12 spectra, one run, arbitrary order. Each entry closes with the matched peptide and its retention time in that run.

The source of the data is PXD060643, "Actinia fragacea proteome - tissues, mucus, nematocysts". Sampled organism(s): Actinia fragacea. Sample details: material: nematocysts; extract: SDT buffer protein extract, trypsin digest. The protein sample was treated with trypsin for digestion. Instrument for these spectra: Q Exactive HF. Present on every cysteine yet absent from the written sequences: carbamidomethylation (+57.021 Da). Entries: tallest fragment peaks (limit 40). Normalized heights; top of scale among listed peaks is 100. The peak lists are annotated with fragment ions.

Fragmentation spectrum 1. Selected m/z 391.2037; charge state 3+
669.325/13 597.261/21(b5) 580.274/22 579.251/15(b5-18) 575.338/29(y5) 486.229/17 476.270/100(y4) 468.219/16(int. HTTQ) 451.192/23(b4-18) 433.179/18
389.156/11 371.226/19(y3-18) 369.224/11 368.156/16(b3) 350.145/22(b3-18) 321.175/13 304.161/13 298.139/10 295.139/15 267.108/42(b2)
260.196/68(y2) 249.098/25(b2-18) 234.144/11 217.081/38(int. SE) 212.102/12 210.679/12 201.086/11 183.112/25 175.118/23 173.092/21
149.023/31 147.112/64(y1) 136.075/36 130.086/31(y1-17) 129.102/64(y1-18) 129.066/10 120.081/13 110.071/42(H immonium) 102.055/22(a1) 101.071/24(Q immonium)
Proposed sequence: EHTTQVSELK 99%
Retention time: 12.7 min

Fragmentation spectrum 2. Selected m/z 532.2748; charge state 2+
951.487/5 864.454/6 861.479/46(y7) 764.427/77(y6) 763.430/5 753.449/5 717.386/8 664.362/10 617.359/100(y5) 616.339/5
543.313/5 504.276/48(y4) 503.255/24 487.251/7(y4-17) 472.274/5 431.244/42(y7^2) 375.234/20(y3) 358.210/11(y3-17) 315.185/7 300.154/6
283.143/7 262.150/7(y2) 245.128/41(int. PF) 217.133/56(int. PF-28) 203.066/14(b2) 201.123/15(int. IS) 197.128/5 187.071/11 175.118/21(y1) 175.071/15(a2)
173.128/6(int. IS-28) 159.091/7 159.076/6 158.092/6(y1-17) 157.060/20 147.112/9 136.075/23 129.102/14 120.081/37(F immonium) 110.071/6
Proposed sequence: SDPFLEISR 99%
Retention time: 48.6 min

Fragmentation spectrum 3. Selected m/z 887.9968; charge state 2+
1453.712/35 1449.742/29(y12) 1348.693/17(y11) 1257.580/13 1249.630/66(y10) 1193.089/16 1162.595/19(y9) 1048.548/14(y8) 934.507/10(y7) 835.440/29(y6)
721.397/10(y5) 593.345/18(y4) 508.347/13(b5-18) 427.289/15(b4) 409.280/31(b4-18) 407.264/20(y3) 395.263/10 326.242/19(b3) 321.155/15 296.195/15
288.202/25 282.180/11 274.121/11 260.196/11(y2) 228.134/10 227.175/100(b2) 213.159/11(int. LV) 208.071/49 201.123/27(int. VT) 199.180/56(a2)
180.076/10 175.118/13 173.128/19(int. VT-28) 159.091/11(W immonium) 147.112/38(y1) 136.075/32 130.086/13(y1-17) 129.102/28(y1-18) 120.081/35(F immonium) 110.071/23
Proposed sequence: LLVTVSNNVNQWFIK 99%
Retention time: 73.8 min

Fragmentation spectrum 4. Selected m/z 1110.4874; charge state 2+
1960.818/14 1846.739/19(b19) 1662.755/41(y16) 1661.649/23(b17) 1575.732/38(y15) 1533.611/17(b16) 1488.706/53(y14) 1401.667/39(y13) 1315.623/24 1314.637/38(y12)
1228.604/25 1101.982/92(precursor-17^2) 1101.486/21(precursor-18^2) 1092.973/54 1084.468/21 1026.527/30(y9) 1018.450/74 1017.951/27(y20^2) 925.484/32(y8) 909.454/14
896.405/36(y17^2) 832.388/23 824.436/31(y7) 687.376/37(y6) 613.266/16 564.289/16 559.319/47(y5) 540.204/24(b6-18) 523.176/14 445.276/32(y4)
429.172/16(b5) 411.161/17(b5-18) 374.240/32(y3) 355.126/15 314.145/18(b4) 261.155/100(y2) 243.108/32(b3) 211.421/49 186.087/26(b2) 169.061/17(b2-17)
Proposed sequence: GQGADESSSSSSNTTHQNAINK 99%
Retention time: 9.1 min

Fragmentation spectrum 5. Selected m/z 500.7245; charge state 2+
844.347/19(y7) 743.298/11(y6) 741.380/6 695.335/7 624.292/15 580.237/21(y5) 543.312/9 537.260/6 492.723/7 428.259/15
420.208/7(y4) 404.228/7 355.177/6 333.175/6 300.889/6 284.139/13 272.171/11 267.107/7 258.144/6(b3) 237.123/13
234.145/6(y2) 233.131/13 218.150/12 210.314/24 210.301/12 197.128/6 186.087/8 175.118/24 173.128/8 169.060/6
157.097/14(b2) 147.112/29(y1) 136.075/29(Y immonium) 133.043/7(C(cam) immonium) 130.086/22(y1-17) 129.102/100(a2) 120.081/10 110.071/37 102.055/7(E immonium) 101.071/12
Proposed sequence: GVTYCGESK 99%
Retention time: 12.5 min

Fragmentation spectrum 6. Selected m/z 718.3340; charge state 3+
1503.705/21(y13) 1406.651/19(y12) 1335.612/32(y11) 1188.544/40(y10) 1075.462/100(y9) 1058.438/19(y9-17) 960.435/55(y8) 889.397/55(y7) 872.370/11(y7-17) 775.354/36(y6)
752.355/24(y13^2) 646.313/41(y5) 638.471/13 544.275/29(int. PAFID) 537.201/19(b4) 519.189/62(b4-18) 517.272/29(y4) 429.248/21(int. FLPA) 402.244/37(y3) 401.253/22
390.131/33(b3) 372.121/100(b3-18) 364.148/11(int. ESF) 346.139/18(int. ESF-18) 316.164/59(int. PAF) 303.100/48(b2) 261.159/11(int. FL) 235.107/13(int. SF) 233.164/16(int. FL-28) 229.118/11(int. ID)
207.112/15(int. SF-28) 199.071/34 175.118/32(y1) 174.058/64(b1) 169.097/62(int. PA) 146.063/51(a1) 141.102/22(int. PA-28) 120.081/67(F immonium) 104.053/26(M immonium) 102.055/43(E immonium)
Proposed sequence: (ac)-MESFLPAFIDANEEDQVR 99%
Retention time: 78.2 min

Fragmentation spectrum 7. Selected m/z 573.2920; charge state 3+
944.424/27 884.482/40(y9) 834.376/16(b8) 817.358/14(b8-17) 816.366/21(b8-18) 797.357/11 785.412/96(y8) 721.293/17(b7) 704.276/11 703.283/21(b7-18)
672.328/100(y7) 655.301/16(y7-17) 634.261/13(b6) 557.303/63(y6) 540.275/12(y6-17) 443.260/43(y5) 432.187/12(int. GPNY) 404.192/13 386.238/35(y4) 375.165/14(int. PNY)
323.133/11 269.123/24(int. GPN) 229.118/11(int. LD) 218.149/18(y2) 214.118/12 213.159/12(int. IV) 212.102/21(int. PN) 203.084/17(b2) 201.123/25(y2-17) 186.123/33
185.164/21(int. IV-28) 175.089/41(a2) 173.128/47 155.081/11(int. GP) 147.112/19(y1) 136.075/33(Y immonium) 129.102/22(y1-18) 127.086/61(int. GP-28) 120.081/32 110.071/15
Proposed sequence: AMGPNYSIVLDNGPAAK 99%
Retention time: 52.7 min

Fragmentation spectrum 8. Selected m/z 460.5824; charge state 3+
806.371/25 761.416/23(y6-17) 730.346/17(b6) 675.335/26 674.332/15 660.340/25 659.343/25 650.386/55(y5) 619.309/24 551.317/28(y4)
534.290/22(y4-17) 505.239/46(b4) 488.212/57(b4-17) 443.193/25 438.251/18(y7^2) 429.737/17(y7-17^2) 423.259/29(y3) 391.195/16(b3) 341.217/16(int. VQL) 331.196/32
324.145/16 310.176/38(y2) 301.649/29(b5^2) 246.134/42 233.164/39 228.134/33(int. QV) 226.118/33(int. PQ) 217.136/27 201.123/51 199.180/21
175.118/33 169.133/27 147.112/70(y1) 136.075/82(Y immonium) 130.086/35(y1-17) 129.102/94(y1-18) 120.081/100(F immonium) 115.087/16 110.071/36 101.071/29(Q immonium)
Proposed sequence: KFDNPQVQLYK 99%
Retention time: 32.8 min

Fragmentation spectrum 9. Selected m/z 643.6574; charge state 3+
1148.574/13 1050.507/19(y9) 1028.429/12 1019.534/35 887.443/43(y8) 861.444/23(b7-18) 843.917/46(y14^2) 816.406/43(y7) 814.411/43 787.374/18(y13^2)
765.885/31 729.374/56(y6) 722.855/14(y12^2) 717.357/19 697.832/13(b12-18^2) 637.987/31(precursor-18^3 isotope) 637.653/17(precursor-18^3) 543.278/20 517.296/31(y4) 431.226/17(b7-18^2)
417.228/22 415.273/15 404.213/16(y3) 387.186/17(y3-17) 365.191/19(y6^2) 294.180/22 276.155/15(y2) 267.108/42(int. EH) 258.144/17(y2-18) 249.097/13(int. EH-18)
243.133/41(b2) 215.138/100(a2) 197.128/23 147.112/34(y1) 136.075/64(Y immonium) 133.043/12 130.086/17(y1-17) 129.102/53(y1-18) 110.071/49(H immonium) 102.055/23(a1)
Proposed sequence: ELLEKEHYASPDIQEK 99%
Retention time: 29.6 min

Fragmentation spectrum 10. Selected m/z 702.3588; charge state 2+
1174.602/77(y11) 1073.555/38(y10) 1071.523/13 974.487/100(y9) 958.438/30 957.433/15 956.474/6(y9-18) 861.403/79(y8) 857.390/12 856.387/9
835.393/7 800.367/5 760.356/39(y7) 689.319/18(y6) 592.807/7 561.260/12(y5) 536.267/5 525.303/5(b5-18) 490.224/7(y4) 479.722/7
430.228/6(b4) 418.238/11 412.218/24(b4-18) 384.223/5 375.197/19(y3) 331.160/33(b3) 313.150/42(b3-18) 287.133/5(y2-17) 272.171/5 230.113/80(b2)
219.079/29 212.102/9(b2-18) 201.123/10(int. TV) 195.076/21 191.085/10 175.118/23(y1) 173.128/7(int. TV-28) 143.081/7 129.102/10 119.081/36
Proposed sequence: TQTVLTAQADAER 99%
Retention time: 26.1 min

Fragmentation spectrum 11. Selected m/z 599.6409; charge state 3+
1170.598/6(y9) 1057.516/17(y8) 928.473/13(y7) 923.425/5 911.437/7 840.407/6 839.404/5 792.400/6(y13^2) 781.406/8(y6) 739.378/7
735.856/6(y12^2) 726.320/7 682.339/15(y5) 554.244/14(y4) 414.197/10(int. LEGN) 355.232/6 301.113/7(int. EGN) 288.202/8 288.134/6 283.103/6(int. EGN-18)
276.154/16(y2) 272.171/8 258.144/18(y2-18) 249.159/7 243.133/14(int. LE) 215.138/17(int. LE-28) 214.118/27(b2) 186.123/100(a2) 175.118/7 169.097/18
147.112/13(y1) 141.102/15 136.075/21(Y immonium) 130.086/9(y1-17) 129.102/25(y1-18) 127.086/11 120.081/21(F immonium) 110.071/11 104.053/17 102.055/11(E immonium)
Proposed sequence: NVLEGNIEFVKYDEK 99%
Retention time: 50.6 min

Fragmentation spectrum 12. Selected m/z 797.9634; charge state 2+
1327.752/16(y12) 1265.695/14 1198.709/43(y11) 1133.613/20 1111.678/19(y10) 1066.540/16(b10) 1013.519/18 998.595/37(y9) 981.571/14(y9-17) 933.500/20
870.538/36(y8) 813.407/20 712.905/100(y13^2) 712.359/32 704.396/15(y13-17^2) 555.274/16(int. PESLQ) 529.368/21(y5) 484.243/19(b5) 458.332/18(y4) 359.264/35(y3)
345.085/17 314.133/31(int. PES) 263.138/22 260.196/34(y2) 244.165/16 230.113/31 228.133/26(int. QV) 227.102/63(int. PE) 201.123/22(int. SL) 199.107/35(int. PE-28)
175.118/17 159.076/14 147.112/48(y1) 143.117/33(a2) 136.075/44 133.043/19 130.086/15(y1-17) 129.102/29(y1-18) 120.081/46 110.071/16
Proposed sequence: GLPESLQNQVAVVIK 99%
Retention time: 63.3 min